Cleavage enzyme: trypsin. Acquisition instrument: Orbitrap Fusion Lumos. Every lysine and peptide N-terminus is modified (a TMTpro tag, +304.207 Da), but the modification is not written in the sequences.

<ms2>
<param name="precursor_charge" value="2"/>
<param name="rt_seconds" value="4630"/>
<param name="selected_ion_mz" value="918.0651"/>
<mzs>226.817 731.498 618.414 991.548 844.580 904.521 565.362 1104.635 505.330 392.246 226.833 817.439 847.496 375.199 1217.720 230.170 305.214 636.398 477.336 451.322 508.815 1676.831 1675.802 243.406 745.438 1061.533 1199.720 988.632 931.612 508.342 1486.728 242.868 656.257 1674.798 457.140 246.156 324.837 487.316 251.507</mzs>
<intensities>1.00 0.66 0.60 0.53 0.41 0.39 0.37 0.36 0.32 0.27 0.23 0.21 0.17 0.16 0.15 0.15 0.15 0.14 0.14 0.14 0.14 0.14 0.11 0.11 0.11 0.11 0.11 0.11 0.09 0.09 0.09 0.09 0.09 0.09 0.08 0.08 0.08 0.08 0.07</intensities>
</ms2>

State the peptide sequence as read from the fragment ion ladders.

The precursor, m/z 918.0651 with charge state 2+, has neutral mass 1834.116 Da.

Reading from the C-terminal end, the y series starts at water plus a proton (19.018):
y1 451.322: +432.304 = K(+304.21)
y2 508.342: +57.020 = G
y3 565.362: +57.020 = G
y4 636.398: +71.036 = A
y6 847.496: +211.098 = a gap consistent with N + P
y7 904.521: +57.025 = G
y8 991.548: +87.027 = S
y9 1104.635: +113.087 = L/I
y10 1217.720: +113.085 = L/I
Intact peptide (MH+) less the final y ion: 617.40 = a gap that this step does not resolve

Series: b; read from: N-terminus; start: a proton (1.007):
b1 392.246: +391.239 = S with the terminal +304.21
b2 505.330: +113.084 = L/I
b3 618.414: +113.084 = L/I
b4 731.498: +113.084 = L/I
b5 844.580: +113.082 = L/I
b6 931.612: +87.032 = S
b7 988.632: +57.020 = G
b9 1199.720: +211.088 = a gap consistent with N + P

Sequence with mass gaps: SLLLLSG<211.088>AGGK. Any L could be I.

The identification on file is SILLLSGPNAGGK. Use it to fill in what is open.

The gap of 211.088 is PN, calculated 211.096.
Calculated mass 1834.117 Da; observed 1834.116 Da.

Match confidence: very strong, 99%
Matched peaks:
- intact tag, 305.214
- b1, 392.246
- y1, 451.322
- a2, 477.336
- b2-H2O, 487.316
- b2, 505.330
- y2, 508.342
- y3, 565.362
- b3, 618.414
- y4, 636.398
- b4, 731.498
- b5, 844.580
- y6, 847.496
- y7, 904.521
- b6, 931.612
- b7, 988.632
- y8, 991.548
- y9, 1104.635
- b9, 1199.720
- y10, 1217.720